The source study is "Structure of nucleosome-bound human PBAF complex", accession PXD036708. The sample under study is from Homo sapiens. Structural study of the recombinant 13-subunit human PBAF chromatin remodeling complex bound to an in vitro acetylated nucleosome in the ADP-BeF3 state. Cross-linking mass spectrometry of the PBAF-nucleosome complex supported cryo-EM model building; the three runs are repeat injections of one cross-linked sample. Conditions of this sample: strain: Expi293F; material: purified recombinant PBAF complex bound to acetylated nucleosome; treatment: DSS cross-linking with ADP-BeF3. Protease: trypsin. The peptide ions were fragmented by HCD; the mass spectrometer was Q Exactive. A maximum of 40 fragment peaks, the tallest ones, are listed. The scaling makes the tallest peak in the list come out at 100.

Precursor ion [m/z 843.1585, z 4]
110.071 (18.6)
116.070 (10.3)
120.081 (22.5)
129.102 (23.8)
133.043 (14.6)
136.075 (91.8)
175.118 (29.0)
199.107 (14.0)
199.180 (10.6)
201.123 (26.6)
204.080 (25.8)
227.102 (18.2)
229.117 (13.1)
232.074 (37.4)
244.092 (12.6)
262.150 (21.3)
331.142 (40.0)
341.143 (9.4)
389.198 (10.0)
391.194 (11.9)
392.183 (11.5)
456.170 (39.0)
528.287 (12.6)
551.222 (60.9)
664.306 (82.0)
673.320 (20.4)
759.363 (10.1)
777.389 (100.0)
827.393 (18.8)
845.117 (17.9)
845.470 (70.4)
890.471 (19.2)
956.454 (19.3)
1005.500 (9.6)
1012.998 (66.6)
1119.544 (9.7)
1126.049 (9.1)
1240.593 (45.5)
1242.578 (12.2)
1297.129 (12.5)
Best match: C(cam)AVLSFKDFLSC(cam)RPTEIPENDILLC(cam)ESR
Reliability: very likely, 90%
Modified residues: carbamidomethylation on C1, carbamidomethylation on C12 and carbamidomethylation on C25; Monoisotopic mass: 3368.6203 Da; Matched intensity: 70%; Bond coverage: 13 of 27; Protein: Protein polybromo-1 (PBRM1, Q86U86); Residues: 1233-1260; Taxon: Homo sapiens; Residues whose order the peaks leave open: C1-A2, L4-E16, P18-E19
Identified fragments: 120.081 is imm F, 133.043 is a1, 175.118 is y1, 199.107 is int(PT), 201.123 is int(LS), 204.080 is a2, 227.102 is int(PE), 229.117 is int(DI), 232.074 is b2, 244.092 is int(EN), 262.150 is y2, 331.142 is b3, 341.143 is int(PEN), 389.198 is y6++, 391.194 is y3, 456.170 is int(PEND), 551.222 is y4, 664.306 is y5, 673.320 is y11++, 777.389 is y6, 827.393 is b21+++, 890.471 is y7, 956.454 is b16++, 1005.500 is y8, 1012.998 is b17++, 1119.544 is y9, 1126.049 is b19++, 1297.129 is b22++